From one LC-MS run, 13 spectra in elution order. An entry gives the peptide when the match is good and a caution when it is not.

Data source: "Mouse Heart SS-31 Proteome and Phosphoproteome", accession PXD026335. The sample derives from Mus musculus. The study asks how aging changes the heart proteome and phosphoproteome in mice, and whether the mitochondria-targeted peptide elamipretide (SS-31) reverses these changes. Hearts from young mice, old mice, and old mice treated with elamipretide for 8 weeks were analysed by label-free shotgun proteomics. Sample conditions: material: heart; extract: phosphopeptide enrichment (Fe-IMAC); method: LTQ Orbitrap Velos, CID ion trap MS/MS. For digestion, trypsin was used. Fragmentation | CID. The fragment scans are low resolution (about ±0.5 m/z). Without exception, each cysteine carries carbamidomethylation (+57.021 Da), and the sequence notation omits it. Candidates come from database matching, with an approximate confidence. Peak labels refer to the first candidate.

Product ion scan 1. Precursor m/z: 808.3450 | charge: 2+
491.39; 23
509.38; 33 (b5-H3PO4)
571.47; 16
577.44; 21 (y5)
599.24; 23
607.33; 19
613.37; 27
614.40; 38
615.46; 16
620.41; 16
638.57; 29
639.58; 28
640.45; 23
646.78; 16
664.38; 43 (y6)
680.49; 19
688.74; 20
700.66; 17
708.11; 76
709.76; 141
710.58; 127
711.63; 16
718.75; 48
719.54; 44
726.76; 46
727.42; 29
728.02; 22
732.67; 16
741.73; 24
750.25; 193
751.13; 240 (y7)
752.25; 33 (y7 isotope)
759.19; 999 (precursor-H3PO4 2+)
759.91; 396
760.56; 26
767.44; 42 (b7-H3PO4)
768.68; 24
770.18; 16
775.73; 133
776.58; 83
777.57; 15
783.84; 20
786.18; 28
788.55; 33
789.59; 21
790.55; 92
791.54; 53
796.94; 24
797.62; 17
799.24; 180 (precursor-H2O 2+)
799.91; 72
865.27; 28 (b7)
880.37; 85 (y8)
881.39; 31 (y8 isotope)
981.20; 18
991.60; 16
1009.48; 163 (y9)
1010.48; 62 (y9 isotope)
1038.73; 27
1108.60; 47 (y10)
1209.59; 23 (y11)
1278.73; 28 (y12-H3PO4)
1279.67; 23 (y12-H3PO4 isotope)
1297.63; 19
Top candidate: [Gln->pyro-Glu]-QKS[Phospho]TVEESSEEATK, probability 90%; alternatively [Gln->pyro-Glu]-QKST[Phospho]VEESSEEATK, probability 5%
Positional isomers that this scan does not fully resolve.
Molecular formula: C62H103N16O32P
Bonds covered: 7 of 13
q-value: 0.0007
Protein's organism: Mus musculus
Residues whose order the peaks leave open: Q1-S3, E10-K14

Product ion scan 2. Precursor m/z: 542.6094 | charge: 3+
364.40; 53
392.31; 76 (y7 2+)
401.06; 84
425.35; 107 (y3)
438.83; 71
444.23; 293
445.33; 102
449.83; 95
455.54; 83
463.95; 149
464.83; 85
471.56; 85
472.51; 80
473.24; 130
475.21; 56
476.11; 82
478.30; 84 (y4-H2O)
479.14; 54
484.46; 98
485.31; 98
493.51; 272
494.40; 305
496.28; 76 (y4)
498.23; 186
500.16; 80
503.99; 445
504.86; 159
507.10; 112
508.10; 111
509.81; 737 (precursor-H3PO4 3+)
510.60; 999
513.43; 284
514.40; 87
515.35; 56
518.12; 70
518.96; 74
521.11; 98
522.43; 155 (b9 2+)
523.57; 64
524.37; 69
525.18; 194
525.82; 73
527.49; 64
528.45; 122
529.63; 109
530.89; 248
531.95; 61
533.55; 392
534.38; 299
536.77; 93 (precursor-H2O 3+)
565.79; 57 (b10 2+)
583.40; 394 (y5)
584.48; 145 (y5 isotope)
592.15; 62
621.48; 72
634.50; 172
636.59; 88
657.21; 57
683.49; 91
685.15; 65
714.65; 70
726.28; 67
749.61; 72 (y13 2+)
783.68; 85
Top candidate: KKGSS[Phospho]FQTVSALHR, probability 55%; alternatively KKGS[Phospho]SFQTVSALHR, probability 35%
Positional isomers that this scan does not fully resolve.

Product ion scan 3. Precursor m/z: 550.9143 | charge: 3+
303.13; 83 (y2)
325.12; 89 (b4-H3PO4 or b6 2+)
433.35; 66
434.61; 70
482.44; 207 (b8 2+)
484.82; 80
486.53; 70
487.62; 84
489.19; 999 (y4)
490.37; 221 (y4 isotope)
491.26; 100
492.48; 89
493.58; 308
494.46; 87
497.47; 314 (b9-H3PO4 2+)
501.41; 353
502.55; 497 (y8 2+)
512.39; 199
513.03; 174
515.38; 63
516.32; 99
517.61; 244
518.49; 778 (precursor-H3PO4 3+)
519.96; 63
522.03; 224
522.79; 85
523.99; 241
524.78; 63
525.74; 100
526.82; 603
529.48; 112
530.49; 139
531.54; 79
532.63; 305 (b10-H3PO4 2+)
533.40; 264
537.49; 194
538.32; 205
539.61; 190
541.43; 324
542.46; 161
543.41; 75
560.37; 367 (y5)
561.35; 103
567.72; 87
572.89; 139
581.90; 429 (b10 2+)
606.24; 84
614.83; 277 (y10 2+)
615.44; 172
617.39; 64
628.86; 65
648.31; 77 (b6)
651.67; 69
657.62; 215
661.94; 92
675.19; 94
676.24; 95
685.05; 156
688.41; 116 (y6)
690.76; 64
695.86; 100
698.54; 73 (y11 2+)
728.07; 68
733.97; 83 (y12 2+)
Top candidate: SPAS[Phospho]PKWEQAGEQR, probability 80%; alternatively S[Phospho]PASPKWEQAGEQR, probability 15%
Positional isomers that this scan does not fully resolve.
Protein's organism: Mus musculus

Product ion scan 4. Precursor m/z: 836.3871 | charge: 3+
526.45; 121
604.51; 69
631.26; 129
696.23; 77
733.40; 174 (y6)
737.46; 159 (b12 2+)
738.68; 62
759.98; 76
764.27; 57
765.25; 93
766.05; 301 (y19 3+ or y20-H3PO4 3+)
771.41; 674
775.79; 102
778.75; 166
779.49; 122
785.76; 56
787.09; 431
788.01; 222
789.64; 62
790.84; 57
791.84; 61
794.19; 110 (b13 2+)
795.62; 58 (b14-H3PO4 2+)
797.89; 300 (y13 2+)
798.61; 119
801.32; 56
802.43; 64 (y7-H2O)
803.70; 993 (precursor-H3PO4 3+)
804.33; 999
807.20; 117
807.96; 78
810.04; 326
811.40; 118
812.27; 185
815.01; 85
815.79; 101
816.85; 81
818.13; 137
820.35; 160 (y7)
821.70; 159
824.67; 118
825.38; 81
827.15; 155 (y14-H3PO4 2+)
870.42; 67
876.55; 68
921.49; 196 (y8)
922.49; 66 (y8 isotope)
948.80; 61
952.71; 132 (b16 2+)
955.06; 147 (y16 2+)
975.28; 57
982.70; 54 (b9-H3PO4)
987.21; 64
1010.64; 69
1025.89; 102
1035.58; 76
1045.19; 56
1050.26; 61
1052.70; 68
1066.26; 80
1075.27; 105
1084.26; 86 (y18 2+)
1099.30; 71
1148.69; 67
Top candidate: LVKEESARS[Phospho]S[Phospho]PELTSESLTQR, probability 60%; alternatively LVKEES[Phospho]ARSS[Phospho]PELTSESLTQR, probability 35%; alternatively LVKEES[Phospho]ARS[Phospho]SPELTSESLTQR, probability 5%
Positional isomers that this scan does not fully resolve.
Protein's organism: Mus musculus

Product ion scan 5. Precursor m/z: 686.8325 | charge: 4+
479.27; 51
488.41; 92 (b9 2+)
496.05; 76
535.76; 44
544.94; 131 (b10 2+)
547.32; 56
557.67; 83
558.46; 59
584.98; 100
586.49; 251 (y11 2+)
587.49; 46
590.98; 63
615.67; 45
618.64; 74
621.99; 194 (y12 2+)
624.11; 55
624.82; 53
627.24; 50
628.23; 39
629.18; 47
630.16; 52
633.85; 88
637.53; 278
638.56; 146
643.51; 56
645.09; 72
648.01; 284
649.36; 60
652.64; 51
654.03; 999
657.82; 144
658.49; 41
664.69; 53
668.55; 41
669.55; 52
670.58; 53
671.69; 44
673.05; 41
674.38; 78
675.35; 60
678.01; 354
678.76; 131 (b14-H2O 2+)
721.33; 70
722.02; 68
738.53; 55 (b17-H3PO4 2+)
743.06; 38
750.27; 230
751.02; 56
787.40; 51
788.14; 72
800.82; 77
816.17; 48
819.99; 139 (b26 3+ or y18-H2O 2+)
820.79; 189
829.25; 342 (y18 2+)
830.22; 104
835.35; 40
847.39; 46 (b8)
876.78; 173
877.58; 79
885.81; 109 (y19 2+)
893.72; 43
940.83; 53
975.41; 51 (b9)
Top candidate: SHSS[Phospho]PASLQLGTGAGAAGGPAQQHAHLR, probability 55%; alternatively S[Phospho]HSSPASLQLGTGAGAAGGPAQQHAHLR, probability 20%; alternatively SHS[Phospho]SPASLQLGTGAGAAGGPAQQHAHLR, probability 15%; alternatively SHSSPAS[Phospho]LQLGTGAGAAGGPAQQHAHLR, probability 10%
Positional isomers that this scan does not fully resolve.
Protein's organism: Mus musculus

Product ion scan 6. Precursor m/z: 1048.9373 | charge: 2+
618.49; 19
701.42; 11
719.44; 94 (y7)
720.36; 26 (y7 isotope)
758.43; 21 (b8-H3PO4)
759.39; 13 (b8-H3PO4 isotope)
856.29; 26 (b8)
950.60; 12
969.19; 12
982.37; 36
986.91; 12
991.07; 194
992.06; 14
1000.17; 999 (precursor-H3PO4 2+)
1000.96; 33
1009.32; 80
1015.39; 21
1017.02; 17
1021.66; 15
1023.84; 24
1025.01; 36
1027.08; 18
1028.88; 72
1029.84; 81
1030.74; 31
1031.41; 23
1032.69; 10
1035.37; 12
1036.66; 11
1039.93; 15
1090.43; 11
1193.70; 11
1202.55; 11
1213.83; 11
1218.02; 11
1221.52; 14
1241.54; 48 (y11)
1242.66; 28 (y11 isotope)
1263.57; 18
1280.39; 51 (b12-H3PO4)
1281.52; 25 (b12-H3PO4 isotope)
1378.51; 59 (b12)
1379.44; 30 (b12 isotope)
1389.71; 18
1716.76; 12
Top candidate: RGS[Phospho]GSSEDMYLDTPTSASR, probability 55%; alternatively RGSGSS[Phospho]EDMYLDTPTSASR, probability 20%; alternatively RGSGS[Phospho]SEDMYLDTPTSASR, probability 15%
Positional isomers that this scan does not fully resolve.
Protein's organism: Mus musculus

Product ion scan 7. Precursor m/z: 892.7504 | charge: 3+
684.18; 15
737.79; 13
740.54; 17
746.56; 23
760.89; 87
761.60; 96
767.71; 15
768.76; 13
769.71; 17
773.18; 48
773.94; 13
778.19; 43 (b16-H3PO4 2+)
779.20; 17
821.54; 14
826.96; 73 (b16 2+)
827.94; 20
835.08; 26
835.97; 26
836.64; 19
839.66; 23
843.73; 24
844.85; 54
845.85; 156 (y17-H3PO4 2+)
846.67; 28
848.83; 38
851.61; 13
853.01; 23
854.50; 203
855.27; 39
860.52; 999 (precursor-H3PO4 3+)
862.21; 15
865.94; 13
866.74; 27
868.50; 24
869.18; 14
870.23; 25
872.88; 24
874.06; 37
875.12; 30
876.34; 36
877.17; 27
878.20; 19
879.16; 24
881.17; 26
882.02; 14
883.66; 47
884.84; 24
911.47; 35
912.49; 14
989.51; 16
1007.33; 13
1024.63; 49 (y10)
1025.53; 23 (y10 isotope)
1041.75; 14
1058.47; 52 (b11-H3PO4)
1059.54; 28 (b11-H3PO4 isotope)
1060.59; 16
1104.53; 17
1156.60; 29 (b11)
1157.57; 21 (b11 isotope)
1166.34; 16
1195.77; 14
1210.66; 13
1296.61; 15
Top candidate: GLGDQSSSRTS[Phospho]PGRADLPGSSSTFTK, probability 70%; alternatively GLGDQSSS[Phospho]RTSPGRADLPGSSSTFTK, probability 5%; alternatively GLGDQS[Phospho]SSRTSPGRADLPGSSSTFTK, probability 5%; alternatively another sequence or form, probability 20%
Positional isomers that this scan does not fully resolve.

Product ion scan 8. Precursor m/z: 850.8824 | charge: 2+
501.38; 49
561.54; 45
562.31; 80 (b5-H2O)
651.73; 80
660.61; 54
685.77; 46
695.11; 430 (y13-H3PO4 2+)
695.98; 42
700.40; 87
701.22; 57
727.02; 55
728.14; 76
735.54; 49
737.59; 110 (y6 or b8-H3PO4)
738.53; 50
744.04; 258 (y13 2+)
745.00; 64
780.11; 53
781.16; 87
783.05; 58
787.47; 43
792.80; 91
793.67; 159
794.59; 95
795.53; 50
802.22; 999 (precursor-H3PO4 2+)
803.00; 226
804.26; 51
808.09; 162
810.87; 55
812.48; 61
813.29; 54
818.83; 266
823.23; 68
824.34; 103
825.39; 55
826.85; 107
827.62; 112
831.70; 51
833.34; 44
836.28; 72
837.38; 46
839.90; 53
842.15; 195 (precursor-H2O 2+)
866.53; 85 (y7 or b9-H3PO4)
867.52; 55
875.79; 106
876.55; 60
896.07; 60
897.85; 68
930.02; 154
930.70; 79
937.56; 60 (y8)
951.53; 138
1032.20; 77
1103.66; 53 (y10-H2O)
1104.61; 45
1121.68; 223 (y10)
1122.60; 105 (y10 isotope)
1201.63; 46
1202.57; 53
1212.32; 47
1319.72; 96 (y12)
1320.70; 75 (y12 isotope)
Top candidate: TLS[Phospho]PTPSAEGYQDVR, probability 50%; alternatively TLSPT[Phospho]PSAEGYQDVR, probability 30%; alternatively another sequence or form, probability 20%
Positional isomers that this scan does not fully resolve.
Protein's organism: Mus musculus

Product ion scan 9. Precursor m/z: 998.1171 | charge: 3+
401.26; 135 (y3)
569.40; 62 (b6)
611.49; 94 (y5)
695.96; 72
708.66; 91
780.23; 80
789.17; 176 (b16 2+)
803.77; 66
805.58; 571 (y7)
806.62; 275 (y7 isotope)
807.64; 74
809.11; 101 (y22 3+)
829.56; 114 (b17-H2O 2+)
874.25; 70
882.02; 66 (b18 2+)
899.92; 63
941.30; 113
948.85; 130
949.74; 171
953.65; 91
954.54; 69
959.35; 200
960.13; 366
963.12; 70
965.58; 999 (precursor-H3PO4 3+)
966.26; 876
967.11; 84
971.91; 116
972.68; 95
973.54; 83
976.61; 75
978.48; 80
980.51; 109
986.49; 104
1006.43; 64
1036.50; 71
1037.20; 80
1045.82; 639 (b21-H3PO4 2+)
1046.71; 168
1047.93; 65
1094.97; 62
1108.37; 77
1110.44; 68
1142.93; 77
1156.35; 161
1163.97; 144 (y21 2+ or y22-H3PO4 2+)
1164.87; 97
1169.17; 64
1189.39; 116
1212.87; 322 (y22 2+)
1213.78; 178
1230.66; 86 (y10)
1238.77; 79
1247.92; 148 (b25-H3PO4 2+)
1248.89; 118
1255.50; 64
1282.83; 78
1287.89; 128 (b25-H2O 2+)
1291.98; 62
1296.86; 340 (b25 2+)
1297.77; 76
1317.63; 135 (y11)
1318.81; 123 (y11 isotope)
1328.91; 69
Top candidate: [Gln->pyro-Glu]-QEVAGTPHSGAEKDADVSEES[Phospho]PPPLPER, probability 90%
Molecular formula: C123H191N34O51P
Bonds covered: 7 of 27
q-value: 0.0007
Protein's organism: Mus musculus
Residues whose order the peaks leave open: Q1-T6, P7-D16, E19-S21, P24-L25, P26-R28

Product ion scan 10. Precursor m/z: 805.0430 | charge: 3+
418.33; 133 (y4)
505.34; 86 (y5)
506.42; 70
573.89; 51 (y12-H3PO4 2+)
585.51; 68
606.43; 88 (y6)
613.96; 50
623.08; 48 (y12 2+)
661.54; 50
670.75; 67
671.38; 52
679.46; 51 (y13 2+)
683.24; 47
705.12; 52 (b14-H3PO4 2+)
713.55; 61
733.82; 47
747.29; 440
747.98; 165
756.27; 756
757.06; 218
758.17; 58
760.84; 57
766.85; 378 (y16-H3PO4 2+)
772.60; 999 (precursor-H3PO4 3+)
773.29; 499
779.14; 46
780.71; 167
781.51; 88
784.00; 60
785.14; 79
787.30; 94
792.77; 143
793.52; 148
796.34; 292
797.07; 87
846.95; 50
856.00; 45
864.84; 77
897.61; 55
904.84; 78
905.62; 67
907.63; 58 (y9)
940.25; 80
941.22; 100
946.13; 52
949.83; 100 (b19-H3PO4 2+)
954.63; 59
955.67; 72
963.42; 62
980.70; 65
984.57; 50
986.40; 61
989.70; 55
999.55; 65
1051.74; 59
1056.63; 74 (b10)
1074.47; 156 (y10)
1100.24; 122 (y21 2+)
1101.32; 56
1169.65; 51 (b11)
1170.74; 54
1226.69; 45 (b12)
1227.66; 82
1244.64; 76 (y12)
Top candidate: ITVEKDPDSALGIS[Phospho]DGETSPSSK, probability 98%
Molecular formula: C97H162N25O44P
Bonds covered: 9 of 22
Protein's organism: Mus musculus
Residues whose order the peaks leave open: I1-T2, V3-A10, D15-E17, P20-K23

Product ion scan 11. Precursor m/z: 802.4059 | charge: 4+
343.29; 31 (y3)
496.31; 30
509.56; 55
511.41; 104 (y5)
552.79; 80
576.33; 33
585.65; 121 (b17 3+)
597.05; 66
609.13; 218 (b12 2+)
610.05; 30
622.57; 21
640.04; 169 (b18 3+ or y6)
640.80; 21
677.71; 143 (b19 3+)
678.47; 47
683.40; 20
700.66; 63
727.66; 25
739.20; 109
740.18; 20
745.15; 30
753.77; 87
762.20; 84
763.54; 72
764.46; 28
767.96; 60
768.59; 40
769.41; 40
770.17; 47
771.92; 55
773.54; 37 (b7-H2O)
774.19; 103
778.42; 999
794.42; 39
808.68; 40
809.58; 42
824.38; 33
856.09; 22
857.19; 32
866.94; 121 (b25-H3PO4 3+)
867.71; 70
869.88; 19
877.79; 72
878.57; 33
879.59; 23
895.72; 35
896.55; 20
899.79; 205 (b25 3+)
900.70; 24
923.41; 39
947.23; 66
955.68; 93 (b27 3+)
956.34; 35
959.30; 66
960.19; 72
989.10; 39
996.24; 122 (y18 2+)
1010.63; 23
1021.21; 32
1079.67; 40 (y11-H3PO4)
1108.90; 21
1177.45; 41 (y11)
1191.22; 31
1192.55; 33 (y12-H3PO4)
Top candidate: RRGPARPSLPGAPPDEVYLSDS[Phospho]PAEPAPVK, probability 60%; alternatively RRGPARPSLPGAPPDEVYLS[Phospho]DSPAEPAPVK, probability 35%
Positional isomers that this scan does not fully resolve.
Protein's organism: Mus musculus

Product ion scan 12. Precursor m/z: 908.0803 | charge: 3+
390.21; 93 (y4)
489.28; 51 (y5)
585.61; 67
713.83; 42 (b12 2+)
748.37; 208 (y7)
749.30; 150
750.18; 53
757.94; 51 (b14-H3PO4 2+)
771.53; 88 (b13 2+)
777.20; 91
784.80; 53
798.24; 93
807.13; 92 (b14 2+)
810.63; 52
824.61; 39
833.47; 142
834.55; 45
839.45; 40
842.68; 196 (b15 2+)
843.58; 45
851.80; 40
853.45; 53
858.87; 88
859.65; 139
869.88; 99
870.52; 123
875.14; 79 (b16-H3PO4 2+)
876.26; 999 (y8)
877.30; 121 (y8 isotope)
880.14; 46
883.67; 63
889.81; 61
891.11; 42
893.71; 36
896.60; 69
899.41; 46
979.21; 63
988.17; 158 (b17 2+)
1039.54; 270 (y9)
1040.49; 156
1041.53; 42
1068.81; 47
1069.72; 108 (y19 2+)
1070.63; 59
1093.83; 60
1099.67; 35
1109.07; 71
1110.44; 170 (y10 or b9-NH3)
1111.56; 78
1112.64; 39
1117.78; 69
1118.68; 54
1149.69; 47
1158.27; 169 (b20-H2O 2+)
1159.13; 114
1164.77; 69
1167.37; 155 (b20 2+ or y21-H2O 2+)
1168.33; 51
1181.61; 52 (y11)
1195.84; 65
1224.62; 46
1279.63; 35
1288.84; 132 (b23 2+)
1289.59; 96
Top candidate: RTLTIS[Phospho]QCSLADDAAYQCVVGGEK, probability 60%; alternatively RTLTISQCS[Phospho]LADDAAYQCVVGGEK, probability 20%; alternatively RTLT[Phospho]ISQCSLADDAAYQCVVGGEK, probability 10%; alternatively RT[Phospho]LTISQCSLADDAAYQCVVGGEK, probability 10%
Positional isomers that this scan does not fully resolve.
Protein's organism: Mus musculus

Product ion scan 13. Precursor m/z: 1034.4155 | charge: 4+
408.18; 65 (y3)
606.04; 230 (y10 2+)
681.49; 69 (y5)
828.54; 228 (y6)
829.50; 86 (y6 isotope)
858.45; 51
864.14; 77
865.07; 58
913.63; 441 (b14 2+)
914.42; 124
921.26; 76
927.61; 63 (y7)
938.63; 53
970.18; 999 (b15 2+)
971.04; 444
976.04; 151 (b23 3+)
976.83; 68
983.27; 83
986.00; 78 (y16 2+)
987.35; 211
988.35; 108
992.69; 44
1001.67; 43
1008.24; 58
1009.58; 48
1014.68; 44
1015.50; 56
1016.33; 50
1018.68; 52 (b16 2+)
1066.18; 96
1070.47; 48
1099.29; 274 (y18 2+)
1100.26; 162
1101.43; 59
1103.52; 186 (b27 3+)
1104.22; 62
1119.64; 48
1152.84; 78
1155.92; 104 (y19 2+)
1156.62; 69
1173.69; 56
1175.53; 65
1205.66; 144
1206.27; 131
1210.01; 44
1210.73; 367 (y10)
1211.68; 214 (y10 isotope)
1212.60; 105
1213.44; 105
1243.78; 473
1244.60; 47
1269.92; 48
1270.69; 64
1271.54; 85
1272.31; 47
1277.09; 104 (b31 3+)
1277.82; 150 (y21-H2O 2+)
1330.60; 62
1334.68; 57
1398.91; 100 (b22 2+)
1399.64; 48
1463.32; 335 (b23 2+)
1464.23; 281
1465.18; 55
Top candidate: YTHGRASEEY[Phospho]ECYVIPEEEDEEEPADVFCITCK, probability 40%; alternatively YTHGRASEEYECY[Phospho]VIPEEEDEEEPADVFCITCK, probability 20%; alternatively Y[Phospho]THGRASEEYECYVIPEEEDEEEPADVFCITCK, probability 20%; alternatively YTHGRAS[Phospho]EEYECYVIPEEEDEEEPADVFCITCK, probability 5%; alternatively another sequence or form, probability 15%
Positional isomers that this scan does not fully resolve.
Protein's organism: Mus musculus